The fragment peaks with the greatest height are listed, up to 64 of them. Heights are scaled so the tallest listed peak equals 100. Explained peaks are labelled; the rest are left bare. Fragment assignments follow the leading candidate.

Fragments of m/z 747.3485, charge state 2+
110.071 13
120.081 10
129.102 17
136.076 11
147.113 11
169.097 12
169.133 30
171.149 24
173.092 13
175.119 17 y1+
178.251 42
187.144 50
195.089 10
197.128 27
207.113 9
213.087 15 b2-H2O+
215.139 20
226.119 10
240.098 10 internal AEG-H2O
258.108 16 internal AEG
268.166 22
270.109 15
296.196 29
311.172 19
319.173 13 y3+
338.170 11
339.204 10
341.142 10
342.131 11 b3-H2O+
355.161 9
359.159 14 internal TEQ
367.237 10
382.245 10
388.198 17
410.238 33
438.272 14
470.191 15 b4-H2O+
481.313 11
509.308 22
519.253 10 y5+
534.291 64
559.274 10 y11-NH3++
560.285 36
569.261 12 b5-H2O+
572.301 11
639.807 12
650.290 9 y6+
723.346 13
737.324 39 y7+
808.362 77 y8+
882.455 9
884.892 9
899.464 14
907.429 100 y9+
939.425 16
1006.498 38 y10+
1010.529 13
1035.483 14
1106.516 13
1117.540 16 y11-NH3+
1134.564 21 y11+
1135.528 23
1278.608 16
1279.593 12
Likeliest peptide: ETEQVVASMAEGSR (99%)
Elemental formula: C59H100N18O25S
Calculated monoisotopic mass: 1492.6828 Da
Mass error: -0.2 ppm
Matched intensity: 35%
Cleavages seen: 9 of 13
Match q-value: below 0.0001
Precursor neutral mass: 1492.682 Da
Order not fixed by the main ion series: E1-E3, A10-E11, G12-S13

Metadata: Derived from Moorella thermoacetica ATCC 39073. Proteomics of the Moorella thermoacetica-CdS photosynthetic biohybrid system, aiming to clarify electron transport, CO2 fixation and energy production. Recorded for this sample: strain: ATCC 39073. Enzyme: trypsin. Precursors were fragmented using HCD; instrument: Orbitrap Fusion Lumos.